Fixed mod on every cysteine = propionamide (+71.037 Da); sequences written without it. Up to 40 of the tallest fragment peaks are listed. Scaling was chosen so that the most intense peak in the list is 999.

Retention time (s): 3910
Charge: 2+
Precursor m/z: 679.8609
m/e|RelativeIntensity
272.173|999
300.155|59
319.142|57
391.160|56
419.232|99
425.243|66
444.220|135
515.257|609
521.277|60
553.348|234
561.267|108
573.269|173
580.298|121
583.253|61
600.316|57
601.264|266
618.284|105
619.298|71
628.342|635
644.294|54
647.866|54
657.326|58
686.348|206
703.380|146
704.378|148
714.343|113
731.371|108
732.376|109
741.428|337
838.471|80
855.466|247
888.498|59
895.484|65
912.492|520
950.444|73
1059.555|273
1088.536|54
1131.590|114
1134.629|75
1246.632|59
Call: LGEFGNLIAGDPR (very high, 99%)
Mods: none; Calculated mass: 1357.6990 Da; Precursor error: +6.1 ppm; Bonds covered: 8 of 12; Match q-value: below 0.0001; Observed mass: 1357.707 Da
Peaks accounted for:
| m/z | ion |
|---|---|
| 272.17 | y2 |
| 300.16 | b3 |
| 319.14 | int(FGN) |
| 391.16 | int(GEFG) |
| 419.23 | y8-H2O++ |
| 444.22 | y4 |
| 515.26 | y5 |
| 521.28 | y10-H2O++ |
| 601.26 | b6-NH3 |
| 618.28 | b6 |
| 628.34 | y6 |
| 703.38 | a7 |
| 714.34 | b7-NH3 |
| 731.37 | b7 |
| 741.43 | y7 |
| 855.47 | y8 |
| 912.49 | y9 |
| 1059.56 | y10 |

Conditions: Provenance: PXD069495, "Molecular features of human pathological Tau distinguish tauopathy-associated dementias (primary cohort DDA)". The sample is from Homo sapiens. Sample details: material: cerebral cortex; clinical group: chronic traumatic encephalopathy; extract: sarkosyl-insoluble fraction. Cleaved with trypsin. Analysis was carried out on timsTOF Pro.